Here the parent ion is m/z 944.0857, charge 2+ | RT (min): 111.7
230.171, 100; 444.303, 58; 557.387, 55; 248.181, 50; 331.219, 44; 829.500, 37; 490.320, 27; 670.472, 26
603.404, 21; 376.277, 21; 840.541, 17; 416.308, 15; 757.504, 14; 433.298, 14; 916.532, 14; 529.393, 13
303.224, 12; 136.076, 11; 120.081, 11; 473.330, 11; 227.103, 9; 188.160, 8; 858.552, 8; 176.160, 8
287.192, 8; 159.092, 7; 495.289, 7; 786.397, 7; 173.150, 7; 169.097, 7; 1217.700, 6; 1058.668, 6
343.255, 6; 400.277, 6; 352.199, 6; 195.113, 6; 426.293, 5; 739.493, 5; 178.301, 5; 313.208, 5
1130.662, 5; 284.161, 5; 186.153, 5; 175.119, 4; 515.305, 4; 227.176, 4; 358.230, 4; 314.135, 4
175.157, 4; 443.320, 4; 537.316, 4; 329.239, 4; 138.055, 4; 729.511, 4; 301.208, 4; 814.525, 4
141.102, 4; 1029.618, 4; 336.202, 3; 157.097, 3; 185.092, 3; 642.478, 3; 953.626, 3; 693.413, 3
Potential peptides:
  (tmt)-TLLLSTLSPELGGK(tmt) | very high, 99%
PTMs: a TMT 6/10/11-plex tag on the N-terminus and a TMT 6/10/11-plex tag on K14; Molecular formula: C80[13C]8H153N17[15N]2O25; Theoretical neutral mass: 1886.1494 Da; Error: +3.9 ppm; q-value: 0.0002; Protein: Myelin-associated glycoprotein (Mag, P20917); Residues: 101-114; Species: Mus musculus; Peptide ends: one end was not made by the enzyme; Stretches of unproven order: P9-E10
Fragment ions:
int. SP-CO: 157.10
int. SP: 185.09
int. PE: 227.10
int. LL: 227.18
tag ion: 230.17
a1: 303.22
int. SPE: 314.14
b1: 331.22
y1: 376.28
a2: 416.31
b2-H2O: 426.29
y2: 433.30
b2: 444.30
y3: 490.32
a3: 529.39
b3: 557.39
y4: 603.40
a4: 642.48
b4: 670.47
a5: 729.51
b5-H2O: 739.49
b5: 757.50
y6: 829.50
b6-H2O: 840.54
b6: 858.55
y7: 916.53
b7-H2O: 953.63
y8: 1029.62
b8: 1058.67
y9: 1130.66
y10: 1217.70

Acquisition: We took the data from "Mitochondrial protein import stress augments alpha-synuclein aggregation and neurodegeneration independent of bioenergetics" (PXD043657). Species of origin: Mus musculus. The sample: material: spinal cord, Triton X-100 insoluble fraction; extract: 0.5% Triton X-100 insoluble fraction. The peptides come from proteins digested with trypsin. Data were collected on Orbitrap Fusion Lumos.